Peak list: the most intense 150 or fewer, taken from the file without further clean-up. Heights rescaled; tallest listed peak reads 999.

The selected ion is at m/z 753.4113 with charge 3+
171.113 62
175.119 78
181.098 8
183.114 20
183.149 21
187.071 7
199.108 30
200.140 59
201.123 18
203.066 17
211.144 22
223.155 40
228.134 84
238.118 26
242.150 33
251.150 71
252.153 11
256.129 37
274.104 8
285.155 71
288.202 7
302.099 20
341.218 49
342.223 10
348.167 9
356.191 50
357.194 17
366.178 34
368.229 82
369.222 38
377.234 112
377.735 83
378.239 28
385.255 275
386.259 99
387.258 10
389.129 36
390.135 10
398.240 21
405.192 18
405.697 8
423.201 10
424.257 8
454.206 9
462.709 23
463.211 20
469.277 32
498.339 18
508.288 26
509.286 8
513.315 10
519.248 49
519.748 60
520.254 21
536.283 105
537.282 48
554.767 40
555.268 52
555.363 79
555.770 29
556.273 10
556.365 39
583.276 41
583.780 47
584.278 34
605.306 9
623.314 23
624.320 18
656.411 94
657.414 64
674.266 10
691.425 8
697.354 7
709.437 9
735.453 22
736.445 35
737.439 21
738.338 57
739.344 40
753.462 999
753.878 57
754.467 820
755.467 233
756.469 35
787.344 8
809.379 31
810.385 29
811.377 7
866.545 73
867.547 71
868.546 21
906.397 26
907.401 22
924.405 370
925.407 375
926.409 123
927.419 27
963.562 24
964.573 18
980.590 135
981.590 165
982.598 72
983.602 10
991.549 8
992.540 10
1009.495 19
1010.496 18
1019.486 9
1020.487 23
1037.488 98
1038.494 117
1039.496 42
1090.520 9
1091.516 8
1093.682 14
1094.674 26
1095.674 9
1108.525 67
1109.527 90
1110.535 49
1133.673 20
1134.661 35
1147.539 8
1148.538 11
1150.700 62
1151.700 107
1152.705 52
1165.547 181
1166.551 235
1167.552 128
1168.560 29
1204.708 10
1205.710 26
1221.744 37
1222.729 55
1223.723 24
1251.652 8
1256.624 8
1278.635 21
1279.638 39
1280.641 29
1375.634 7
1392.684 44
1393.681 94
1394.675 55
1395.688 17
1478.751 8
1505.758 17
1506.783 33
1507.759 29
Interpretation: HLDGISDADIAGLNIPTGIPLR
Certainty: 0.99
Next best: none close
Mass error: +2.4 ppm; Matched intensity: 65%; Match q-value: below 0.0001; From protein: 2,3-bisphosphoglycerate-dependent phosphoglycerate mutase (gpmA, A0A9R0NQX3); Location: 194-215; Neutral mass: 2257.212 Da
Peaks accounted for: GI internal = 171.11; y1 = 175.12; PT-18 internal = 181.10; IS-18 internal = 183.11; IP-28 internal = 183.15; DA internal = 187.07; PT internal = 199.11; LN-28 internal = 200.14; IS internal = 201.12; SD internal = 203.07; IP internal = 211.14; a2 = 223.16; LN internal = 228.13; PTG-18 internal = 238.12; IAG internal = 242.15; b2 = 251.15; b2 M+1 = 252.15; PTG internal = 256.13; SDA internal = 274.10; GLN internal = 285.16; y2 = 288.20; DAD internal = 302.10; LNI internal = 341.22; LNI internal M+1 = 342.22; b3-18 = 348.17; AGLN internal = 356.19; AGLN internal M+1 = 357.19; b3 = 366.18; y3-17 = 368.23; y7^2 = 377.23; y7^2 M+1 = 377.74; y7^2 M+2 = 378.24; y3 = 385.26; y3 M+1 = 386.26; y3 M+2 = 387.26; SDAD internal = 389.13; SDAD internal M+1 = 390.14; GLNI internal = 398.24; b8^2 = 405.19; b8^2 M+1 = 405.70; b4 = 423.20; b9^2 = 462.71; b9^2 M+1 = 463.21; y4 = 498.34; a5 = 508.29; a5 M+1 = 509.29; b10^2 = 519.25; b10^2 M+1 = 519.75; b10^2 M+2 = 520.25; b5 = 536.28; b5 M+1 = 537.28; b11^2 = 554.77; b11^2 M+1 = 555.27; y5 = 555.36; b11^2 M+2 = 555.77; b11^2 M+3 = 556.27; y5 M+1 = 556.37; b12^2 = 583.28; b12^2 M+1 = 583.78; b12^2 M+2 = 584.28; b6-18 = 605.31; b6 = 623.31; b6 M+1 = 624.32; y6 = 656.41; y6 M+1 = 657.41; y7-18 = 735.45; b7 = 738.34; b7 M+1 = 739.34; b8 = 809.38; b8 M+1 = 810.39; y8 = 866.55; y8 M+1 = 867.55; y8 M+2 = 868.55; b9-18 = 906.40; b9-18 M+1 = 907.40; b9 = 924.41; b9 M+1 = 925.41; b9 M+2 = 926.41; b9 M+3 = 927.42; y9-17 = 963.56; y9-17 M+1 = 964.57; y9 = 980.59; y9 M+1 = 981.59; y9 M+2 = 982.60; y9 M+3 = 983.60; a10 = 1009.50; a10 M+1 = 1010.50; b10-18 = 1019.49; b10 = 1037.49; b10 M+1 = 1038.49; b10 M+2 = 1039.50; b11-18 = 1090.52; b11-18 M+1 = 1091.52; y10 = 1093.68; b11 = 1108.53; b11 M+1 = 1109.53; b11 M+2 = 1110.54; y11-17 = 1133.67; b12-18 = 1147.54; b12-18 M+1 = 1148.54; y11 = 1150.70; b12 = 1165.55; b12 M+1 = 1166.55; b12 M+2 = 1167.55; b12 M+3 = 1168.56; y12-17 = 1204.71; b13 = 1278.64; b14 = 1392.68; b15 = 1505.76

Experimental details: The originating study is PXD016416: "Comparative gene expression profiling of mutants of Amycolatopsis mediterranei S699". Source species: Amycolatopsis mediterranei S699. The sample: material: cells. The enzyme used for digestion was trypsin. Instrument: Q Exactive.